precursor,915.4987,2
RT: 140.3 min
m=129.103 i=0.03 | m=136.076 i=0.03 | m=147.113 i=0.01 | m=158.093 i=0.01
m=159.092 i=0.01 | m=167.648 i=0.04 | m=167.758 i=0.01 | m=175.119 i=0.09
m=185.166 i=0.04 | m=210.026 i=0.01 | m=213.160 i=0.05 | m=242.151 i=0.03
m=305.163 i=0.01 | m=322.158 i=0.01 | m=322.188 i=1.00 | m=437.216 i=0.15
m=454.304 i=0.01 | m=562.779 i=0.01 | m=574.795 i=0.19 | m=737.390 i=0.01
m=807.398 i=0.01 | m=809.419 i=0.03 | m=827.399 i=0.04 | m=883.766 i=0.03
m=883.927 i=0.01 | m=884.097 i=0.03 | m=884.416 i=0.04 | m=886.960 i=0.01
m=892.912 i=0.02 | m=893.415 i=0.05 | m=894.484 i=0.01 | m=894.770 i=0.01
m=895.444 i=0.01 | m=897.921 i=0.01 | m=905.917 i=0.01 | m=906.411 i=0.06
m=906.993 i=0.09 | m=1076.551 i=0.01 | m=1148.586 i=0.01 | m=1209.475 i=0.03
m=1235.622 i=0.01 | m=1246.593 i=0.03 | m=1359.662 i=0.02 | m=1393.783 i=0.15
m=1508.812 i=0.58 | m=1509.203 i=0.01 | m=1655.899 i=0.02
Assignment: IVLQIDNARLAADDFR (90%)
Chemical formula: C80H132N24O25
Calculated monoisotopic mass: 1828.9795 Da
Precursor error: +1.8 ppm
Measured neutral mass: 1828.983 Da
Explained peaks:
  322.188 y2
  1508.812 b14
  574.795 y10++
  1393.783 b13
  437.216 y3
  906.993 precursor-NH3++
  175.119 y1
  213.160 b2
  185.166 a2
  242.151 internal LQ
  1246.593 y11-NH3
  809.419 y14++
  1359.662 y12-NH3
  807.398 y7
  454.304 b4
  1148.586 y10
  158.093 y1-NH3
  305.163 y2-NH3

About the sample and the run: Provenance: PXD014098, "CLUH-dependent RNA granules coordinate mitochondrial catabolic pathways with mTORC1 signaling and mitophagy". Species of origin: Mus musculus. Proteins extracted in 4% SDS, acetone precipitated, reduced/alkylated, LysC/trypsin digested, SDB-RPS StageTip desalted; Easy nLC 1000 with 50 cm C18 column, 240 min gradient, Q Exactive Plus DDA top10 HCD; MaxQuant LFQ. Sample conditions: material: primary hepatocytes; genotype: liver-specific Cluh knockout. Digest: trypsin. Fragment ions were generated by HCD.